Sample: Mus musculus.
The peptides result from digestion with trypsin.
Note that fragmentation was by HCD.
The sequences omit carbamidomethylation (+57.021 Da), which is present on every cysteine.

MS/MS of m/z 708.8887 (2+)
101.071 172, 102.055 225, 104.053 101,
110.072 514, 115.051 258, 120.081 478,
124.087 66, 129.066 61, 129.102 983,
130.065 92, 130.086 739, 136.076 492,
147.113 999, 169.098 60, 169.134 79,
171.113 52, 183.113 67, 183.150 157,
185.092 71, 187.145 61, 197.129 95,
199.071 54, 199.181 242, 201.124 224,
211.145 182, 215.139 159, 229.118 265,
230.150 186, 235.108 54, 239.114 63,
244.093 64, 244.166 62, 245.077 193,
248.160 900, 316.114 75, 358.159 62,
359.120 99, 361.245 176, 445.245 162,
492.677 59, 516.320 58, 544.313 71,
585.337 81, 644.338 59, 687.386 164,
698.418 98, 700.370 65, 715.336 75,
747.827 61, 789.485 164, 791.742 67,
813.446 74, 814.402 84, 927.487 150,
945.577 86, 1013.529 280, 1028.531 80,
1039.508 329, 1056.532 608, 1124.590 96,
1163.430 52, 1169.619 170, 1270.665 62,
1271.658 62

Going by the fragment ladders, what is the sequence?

The precursor m/z of 708.8887 at charge 2+ translates to a neutral mass of 1415.763 Da.

y series, C-terminal end first, starting from the mass of water plus a proton (19.018):
y1 147.113: +128.095 = K
y2 248.160: +101.047 = T
y3 361.245: +113.085 = L/I
y? 945.577: +584.332 = a gap (residues unknown)
Difference between MH+ and the last y ion: 471.19 = a gap (residues unknown)

Beginning at a proton (1.007), read the b ions from the N-terminus:
b? 115.051: +114.044 = a gap consistent with N, or G + G
b? 244.093: +129.042 = E
b? 359.120: +115.027 = D
b? 715.336: +356.216 = a gap (residues unknown)
b? 814.402: +99.066 = V
b? 927.487: +113.085 = L/I
b? 1056.532: +129.045 = E
b? 1169.619: +113.087 = L/I
b? 1270.665: +101.046 = T
From the final b ion to the full peptide (MH+, water subtracted): 128.09 = K

From b 359.120, y 945.577 and the neutral mass: 113.08 = L/I
From b 715.336, y 945.577 and the neutral mass: 243.14 = tentatively D + K, or R + S, order unknown

These singly charged ions give only part of the sequence: [114.044]EDL[243.14]VLELTK. L is written for L/I.

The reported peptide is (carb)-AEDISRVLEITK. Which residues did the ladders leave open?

Gap 114.044 -> (carb)-A (114.043)
Gap 243.14 -> SR (243.133)
Total: 1415.762 Da calculated, 1415.763 Da from the precursor.

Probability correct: 0.90
What each peak is: 147.113 [y1] | 129.102 [y1-18] | 248.160 [y2] | 130.086 [y1-17] | 1056.532 [b9] | 1039.508 [b9-17] | 229.118 [int DI] | 115.051 [b1] | 102.055 [E immonium] | 201.124 [int IS] | 245.077 [int ED] | 230.150 [y2-18] | 361.245 [y3] | 1169.619 [b10] | 215.139 [int IT] | 927.487 [b8] | 359.120 [b3] | 197.129 [int IT-18] | 945.577 [y8] | 814.402 [b7] | 1028.531 [a9] | 715.336 [b6] | 183.113 [int IS-18] | 700.370 [prec-17(2+)] | 244.093 [b2] | 1271.658 [b11 13C] | 358.159 [int EDI] | 1270.665 [b11] | 187.145 [int IT-28]